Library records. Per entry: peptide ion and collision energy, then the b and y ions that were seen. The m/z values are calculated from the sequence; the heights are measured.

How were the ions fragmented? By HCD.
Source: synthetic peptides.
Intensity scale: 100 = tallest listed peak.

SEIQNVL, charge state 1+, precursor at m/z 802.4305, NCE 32
(217.082;100) <b2>
(231.170;6) <y2>
(330.166;46) <b3>
(345.213;3) <y3>
(458.225;25) <b4>
(473.272;7) <y4>
(572.267;34) <b5>
(671.336;42) <b6>

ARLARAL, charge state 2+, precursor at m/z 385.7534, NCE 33
(132.102;25) <y1>
(203.139;12) <y2>
(228.146;17) <b2>
(284.688;46) <b5++>
(341.230;17) <b3>
(350.235;8) <y6++>
(359.240;8) <y3>
(412.267;21) <b4>
(430.277;62) <y4>
(543.361;100) <y5>

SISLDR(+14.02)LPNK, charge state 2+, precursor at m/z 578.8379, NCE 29
(147.113;10) <y1>
(201.123;27) <b2>
(288.155;10) <b3>
(358.208;22) <y3>
(435.264;2) <y7++>
(478.780;53) <y8++>
(535.322;7) <y9++>
(641.409;16) <y5>
(686.383;9) <b6>
(756.436;15) <y6>
(799.467;25) <b7>
(869.520;14) <y7>
(956.552;100) <y8>
(1010.563;13) <b9>

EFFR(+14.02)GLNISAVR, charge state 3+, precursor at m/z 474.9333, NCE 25
(175.119;6) <y1>
(216.632;2) <y4++>
(273.174;2) <y5++>
(274.187;8) <y2>
(277.118;1) <b2>
(345.224;36) <y3>
(432.257;100) <y4>
(439.730;1) <b7++>
(500.307;1) <y9++>
(545.341;22) <y5>
(573.841;36) <y10++>
(647.375;9) <y11++>
(659.383;22) <y6>
(764.409;5) <b6>
(878.452;17) <b7>
(991.536;1) <b8>

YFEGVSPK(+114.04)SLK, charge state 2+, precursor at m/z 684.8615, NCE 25
(147.113;5) <y1>
(260.197;3) <y2>
(311.139;61) <b2>
(343.713;2) <y5++>
(347.229;9) <y3>
(387.229;2) <y6++>
(440.182;22) <b3>
(465.274;1) <y8++>
(497.203;15) <b4>
(529.796;23) <y9++>
(589.367;2) <y4>
(596.271;16) <b5>
(603.330;22) <y10++>
(683.304;6) <b6>
(686.420;43) <y5>
(773.452;100) <y6>
(872.520;17) <y7>
(929.541;82) <y8>
(1022.494;3) <b8>
(1058.584;95) <y9>
(1109.526;1) <b9>
(1205.652;7) <y10>
(1222.610;2) <b10>

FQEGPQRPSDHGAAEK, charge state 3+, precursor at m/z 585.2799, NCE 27
(147.113;2) <y1>
(276.134;24) <b2>
(347.193;1) <y3>
(405.177;4) <b3>
(514.251;4) <b9++>
(534.265;2) <y10++>
(612.310;6) <y6>
(646.821;10) <y12++>
(675.331;37) <y13++>
(739.853;100) <y14++>
(803.882;9) <y15++>
(804.363;8) <b15++>
(911.422;2) <y9>

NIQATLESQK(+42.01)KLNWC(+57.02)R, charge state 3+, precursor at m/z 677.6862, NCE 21
(228.134;14) <b2>
(356.193;7) <b3>
(427.230;3) <b4>
(528.278;1) <b5>
(631.327;5) <y9++>
(635.272;1) <y4>
(695.848;7) <y10++>
(752.390;8) <y11++>
(802.914;20) <y12++>
(838.433;40) <y13++>
(902.462;100) <y14++>

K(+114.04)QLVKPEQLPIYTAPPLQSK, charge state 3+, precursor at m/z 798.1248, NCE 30
(147.113;3) <y1>
(234.145;5) <y2>
(335.200;6) <y6++>
(362.203;3) <y3>
(371.204;8) <b2>
(484.288;11) <b3>
(533.306;6) <b8++>
(572.340;11) <y5>
(583.356;19) <b4>
(589.848;16) <b9++>
(607.843;13) <y11++>
(638.375;19) <b10++>
(664.385;2) <y12++>
(669.393;100) <y6>
(694.917;8) <b11++>
(711.451;4) <b5>
(740.430;23) <y7>
(776.448;4) <b12++>
(808.504;6) <b6>
(826.972;3) <b13++>
(841.478;26) <y8>
(862.491;3) <b14++>
(905.509;4) <y16++>
(937.547;3) <b7>
(1004.541;35) <y9>
(1011.585;3) <y18++>
(1065.605;7) <b8>
(1117.625;7) <y10>
(1178.689;27) <b9>
(1214.678;29) <y11>
(1388.826;2) <b11>

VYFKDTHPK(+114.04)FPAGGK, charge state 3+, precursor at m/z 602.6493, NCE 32
(147.113;17) <y1>
(204.134;16) <y2>
(261.156;35) <y3>
(263.139;39) <b2>
(327.168;1) <b5++>
(332.193;9) <y4>
(410.207;2) <b3>
(429.246;60) <y5>
(446.222;2) <b7++>
(458.256;99) <y8++>
(526.785;9) <y9++>
(576.314;36) <y6>
(577.309;29) <y10++>
(615.817;2) <b9++>
(634.823;39) <y11++>
(653.329;8) <b5>
(689.351;4) <b10++>
(698.870;66) <y12++>
(754.377;4) <b6>
(772.404;100) <y13++>
(773.396;14) <b12++>
(818.452;9) <y7>
(853.936;24) <y14++>
(891.436;14) <b7>
(915.505;91) <y8>
(1052.564;7) <y9>
(1153.611;5) <y10>
(1268.638;6) <y11>
(1377.695;1) <b10>

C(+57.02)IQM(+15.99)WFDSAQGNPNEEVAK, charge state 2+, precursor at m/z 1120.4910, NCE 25
(218.150;18) <y2>
(274.122;6) <b2>
(317.218;14) <y3>
(402.181;28) <b3>
(446.261;9) <y4>
(549.216;34) <b4>
(735.295;34) <b5>
(786.399;100) <y7>
(882.364;29) <b6>
(900.442;17) <y8>
(957.464;59) <y9>
(983.934;43) <y17++>
(997.391;14) <b7>
(1084.423;7) <b8>
(1085.522;42) <y10>
(1155.460;16) <b9>
(1156.559;24) <y11>
(1243.591;35) <y12>
(1283.518;23) <b10>
(1340.540;5) <b11>
(1358.618;49) <y13>
(1454.583;28) <b12>
(1505.687;36) <y14>
(1691.766;18) <y15>

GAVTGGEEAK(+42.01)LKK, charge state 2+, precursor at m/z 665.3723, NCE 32
(129.066;4) <b2>
(147.113;11) <y1>
(228.134;38) <b3>
(275.208;13) <y2>
(329.182;26) <b4>
(386.203;6) <b5>
(388.292;9) <y3>
(472.774;5) <y8++>
(501.285;22) <y9++>
(551.809;100) <y10++>
(558.397;7) <y4>
(601.343;39) <y11++>
(629.434;14) <y5>
(636.862;8) <y12++>
(758.477;13) <y6>
(887.520;7) <y7>
(944.541;29) <y8>
(1001.563;85) <y9>
(1102.610;75) <y10>

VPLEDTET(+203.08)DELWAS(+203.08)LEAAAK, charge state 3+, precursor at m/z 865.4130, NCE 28
(147.113;44) <y1>
(197.128;90) <b2>
(218.150;34) <y2>
(289.187;47) <y3>
(310.213;34) <b3>
(439.255;31) <b4>
(489.267;58) <y5>
(554.282;59) <b5>
(602.351;34) <y6>
(784.372;100) <b7>
(963.499;39) <y8>